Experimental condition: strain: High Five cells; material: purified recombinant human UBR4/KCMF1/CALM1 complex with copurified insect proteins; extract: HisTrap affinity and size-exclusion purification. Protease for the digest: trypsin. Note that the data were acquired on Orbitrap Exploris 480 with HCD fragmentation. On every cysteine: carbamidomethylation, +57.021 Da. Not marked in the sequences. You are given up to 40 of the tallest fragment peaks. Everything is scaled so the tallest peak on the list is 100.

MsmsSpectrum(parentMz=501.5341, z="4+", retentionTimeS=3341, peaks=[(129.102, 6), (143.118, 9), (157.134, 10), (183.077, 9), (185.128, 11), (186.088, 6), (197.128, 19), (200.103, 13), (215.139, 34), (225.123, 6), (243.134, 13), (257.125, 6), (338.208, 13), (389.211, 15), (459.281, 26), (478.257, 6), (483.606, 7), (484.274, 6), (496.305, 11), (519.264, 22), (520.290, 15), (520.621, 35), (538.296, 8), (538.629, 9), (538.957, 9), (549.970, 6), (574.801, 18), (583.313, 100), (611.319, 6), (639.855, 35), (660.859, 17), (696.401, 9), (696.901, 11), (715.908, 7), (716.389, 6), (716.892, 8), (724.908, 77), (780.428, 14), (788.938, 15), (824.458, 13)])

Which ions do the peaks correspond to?
583.31 y9 2+ | 389.21 y9 3+ | 639.86 y10 2+ | 696.40 y11 2+ | 724.91 y12 2+ | 483.61 y12 3+ | 788.94 y13 2+ | 824.46 y14 2+ | 549.97 y14 3+ | 243.13 b2 | 538.63 b14 3+ | 129.10 y1-H2O | 574.80 y9-NH3 2+ | 715.91 y12-H2O 2+ | 716.39 y12-NH3 2+ | 780.43 y13-NH3 2+ | 225.12 b2-H2O | 338.21 b3-H2O | 215.14 a2 | 157.13 LA-CO internal | 185.13 LA internal | 186.09 QG internal | 200.10 AQ internal | 257.13 AQG internal | 696.90 y11 2+ iso1 | 716.89 y12-NH3 2+ iso1

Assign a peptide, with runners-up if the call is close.
ELLAQGLLPQRQHERSK - very high, 99%

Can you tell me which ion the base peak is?
That peak, m/z 583.313, is y9 2+: the last 9 residues (PQRQHERSK), charge 2+.

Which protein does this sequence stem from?
Eukaryotic translation initiation factor 3 subunit C (LOC113503061, A0A7E5WK01), residues 607 to 623.

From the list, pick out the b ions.
b2 and b14.

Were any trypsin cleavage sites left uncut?
Yes, 2: after R11 and R15.